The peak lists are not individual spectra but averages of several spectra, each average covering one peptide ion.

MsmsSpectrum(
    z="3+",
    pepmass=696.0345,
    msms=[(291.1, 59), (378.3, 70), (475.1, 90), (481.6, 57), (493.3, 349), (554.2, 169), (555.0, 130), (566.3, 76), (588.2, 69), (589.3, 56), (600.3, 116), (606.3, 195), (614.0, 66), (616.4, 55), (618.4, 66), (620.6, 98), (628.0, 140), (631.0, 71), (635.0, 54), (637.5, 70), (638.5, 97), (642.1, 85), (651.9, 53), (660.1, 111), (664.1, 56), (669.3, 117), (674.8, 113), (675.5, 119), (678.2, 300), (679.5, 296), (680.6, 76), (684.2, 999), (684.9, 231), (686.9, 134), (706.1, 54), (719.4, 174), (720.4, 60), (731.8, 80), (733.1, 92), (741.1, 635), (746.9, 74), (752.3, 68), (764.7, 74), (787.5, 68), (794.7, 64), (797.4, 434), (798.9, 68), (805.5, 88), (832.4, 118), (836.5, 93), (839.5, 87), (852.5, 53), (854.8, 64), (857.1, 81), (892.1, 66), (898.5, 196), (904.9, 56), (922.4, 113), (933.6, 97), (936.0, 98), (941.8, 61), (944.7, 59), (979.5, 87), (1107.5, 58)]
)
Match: M[Oxidation]NLTLYAVNAFLILDSSGK
Posterior probability: 0.99
Other contenders: none
Modifications: oxidation on M1; Chemical formula: C94H152N22O29S; Monoisotopic mass: 2085.0816 Da; Explained intensity: 50%; Source protein: Probable coatomer subunit zeta (ret3, O74891); Taxon: Schizosaccharomyces pombe; Order not fixed by the main ion series: M1-Y6, A7-V8, N9-A10, S17-K19
Assignments: 684.2: b12++, 741.1: b13++, 797.4: b14++, 493.3: y5, 898.5: b16++, 606.3: y6, 719.4: y7, 554.2: b10++, 628.0: b11++, 675.5: b12-H2O++, 832.4: y8, 922.4: b8, 979.5: y9, 378.3: y4, 588.2: y6-H2O, 752.3: b6, 720.4: y7 isotope, 291.1: y3, 1107.5: b10

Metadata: The origin of the sample is Schizosaccharomyces pombe. Which fragmentation method? CID. Fragment masses are of low resolution, good to about 0.5 m/z.